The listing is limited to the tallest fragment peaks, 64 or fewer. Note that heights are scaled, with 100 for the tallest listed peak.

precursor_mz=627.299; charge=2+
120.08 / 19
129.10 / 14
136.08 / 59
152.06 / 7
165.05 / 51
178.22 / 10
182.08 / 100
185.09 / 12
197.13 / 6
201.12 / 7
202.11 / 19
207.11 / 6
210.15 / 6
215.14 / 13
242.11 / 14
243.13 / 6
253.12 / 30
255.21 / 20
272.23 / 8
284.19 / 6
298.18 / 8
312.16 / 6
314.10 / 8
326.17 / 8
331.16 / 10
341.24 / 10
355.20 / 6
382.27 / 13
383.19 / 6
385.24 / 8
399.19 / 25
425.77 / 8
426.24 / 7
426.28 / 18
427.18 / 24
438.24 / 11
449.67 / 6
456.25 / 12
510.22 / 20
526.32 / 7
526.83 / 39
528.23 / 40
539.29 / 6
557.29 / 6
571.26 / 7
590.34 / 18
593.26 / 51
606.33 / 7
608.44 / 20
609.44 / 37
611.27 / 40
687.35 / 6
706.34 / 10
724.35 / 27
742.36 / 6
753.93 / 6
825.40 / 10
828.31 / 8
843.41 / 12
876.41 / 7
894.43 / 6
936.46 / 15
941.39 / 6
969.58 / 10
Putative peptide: (-17.03)-QSDLTTLTSAAY
How sure: 0.99
Alternative assignments: n/a
Mods: cyclisation to pyroglutamate on the N-terminus
Backbone bonds with an ion: 7 of 11
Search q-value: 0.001
Neutral mass: 1252.583 Da
Residues the ladder does not order: Q1-D3, T6-L7, S9-A10
Marked peaks:
120.08 / 19 unknown
129.10 / 14 unknown
136.08 / 59 imm Y
152.06 / 7 unknown
165.05 / 51 unknown
178.22 / 10 unknown
182.08 / 100 y1
185.09 / 12 unknown
197.13 / 6 unknown
201.12 / 7 unknown
202.11 / 19 unknown
207.11 / 6 unknown
210.15 / 6 unknown
215.14 / 13 unknown
242.11 / 14 unknown
243.13 / 6 unknown
253.12 / 30 y2
255.21 / 20 unknown
272.23 / 8 unknown
284.19 / 6 unknown
298.18 / 8 unknown
312.16 / 6 unknown
314.10 / 8 b3
326.17 / 8 unknown
331.16 / 10 int TSAA
341.24 / 10 unknown
355.20 / 6 unknown
382.27 / 13 unknown
383.19 / 6 unknown
385.24 / 8 unknown
399.19 / 25 a4
425.77 / 8 unknown
426.24 / 7 unknown
426.28 / 18 unknown
427.18 / 24 b4
438.24 / 11 unknown
449.67 / 6 unknown
456.25 / 12 unknown
510.22 / 20 b5-H2O
526.32 / 7 unknown
526.83 / 39 unknown
528.23 / 40 b5
539.29 / 6 unknown
557.29 / 6 unknown
571.26 / 7 unknown
590.34 / 18 unknown
593.26 / 51 unknown
606.33 / 7 unknown
608.44 / 20 unknown
609.44 / 37 unknown
611.27 / 40 b6-H2O
687.35 / 6 unknown
706.34 / 10 unknown
724.35 / 27 b7-H2O
742.36 / 6 b7
753.93 / 6 unknown
825.40 / 10 b8-H2O
828.31 / 8 unknown
843.41 / 12 b8
876.41 / 7 unknown
894.43 / 6 unknown
936.46 / 15 unknown
941.39 / 6 unknown
969.58 / 10 unknown

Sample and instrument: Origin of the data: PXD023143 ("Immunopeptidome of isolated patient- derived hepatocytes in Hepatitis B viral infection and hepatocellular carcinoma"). The sample was obtained from Homo sapiens. Sample details: extract: HLA-I bound peptides (immunoprecipitation). The samples were not digested with a protease. Peptides were fragmented with HCD and the spectra were recorded on Orbitrap Fusion Lumos.